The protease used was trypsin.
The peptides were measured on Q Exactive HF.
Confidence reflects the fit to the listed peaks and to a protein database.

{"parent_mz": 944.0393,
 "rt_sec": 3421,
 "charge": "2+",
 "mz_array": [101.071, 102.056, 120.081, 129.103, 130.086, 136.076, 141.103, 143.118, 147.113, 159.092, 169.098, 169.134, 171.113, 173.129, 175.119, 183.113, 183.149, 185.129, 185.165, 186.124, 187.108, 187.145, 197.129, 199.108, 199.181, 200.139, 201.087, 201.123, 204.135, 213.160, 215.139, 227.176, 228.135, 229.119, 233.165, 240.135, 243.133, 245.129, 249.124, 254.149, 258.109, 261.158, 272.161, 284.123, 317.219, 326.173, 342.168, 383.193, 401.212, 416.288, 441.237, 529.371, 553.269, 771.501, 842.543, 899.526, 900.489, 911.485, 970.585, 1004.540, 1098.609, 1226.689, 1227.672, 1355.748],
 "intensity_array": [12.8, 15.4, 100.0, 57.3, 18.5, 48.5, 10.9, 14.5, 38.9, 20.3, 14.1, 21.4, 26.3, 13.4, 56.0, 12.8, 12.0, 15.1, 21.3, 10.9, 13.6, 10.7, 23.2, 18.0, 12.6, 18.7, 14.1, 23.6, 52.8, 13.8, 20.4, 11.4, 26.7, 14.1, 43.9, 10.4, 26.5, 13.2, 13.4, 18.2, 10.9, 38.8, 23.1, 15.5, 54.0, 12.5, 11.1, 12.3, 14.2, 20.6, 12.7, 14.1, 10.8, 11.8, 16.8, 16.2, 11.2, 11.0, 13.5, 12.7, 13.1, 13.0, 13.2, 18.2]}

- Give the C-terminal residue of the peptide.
  K = lysine.

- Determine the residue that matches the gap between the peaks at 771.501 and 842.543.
  For a gap of 71.042, the match is alanine (A), with residue mass 71.037.

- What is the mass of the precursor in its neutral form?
  1886.064 Da, where the mass equals 2 times (m/z − 1.00728).

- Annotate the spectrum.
  101.07 immonium Q | 102.06 immonium E | 120.08 immonium F | 129.10 y1-H2O | 130.09 y1-NH3 | 147.11 y1 | 186.12 y2-H2O | 187.11 y2-NH3 | 204.14 y2 | 233.17 a2 | 254.15 internal-TGL-H2O | 261.16 b2 | 272.16 internal-TGL | 317.22 y3 | 401.21 b4-H2O | 416.29 y4 | 529.37 y5 | 771.50 y7 | 842.54 y8 | 970.59 y9 | 1355.75 y12

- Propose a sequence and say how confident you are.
  1) LFTGLEQQQALELVLGK 99%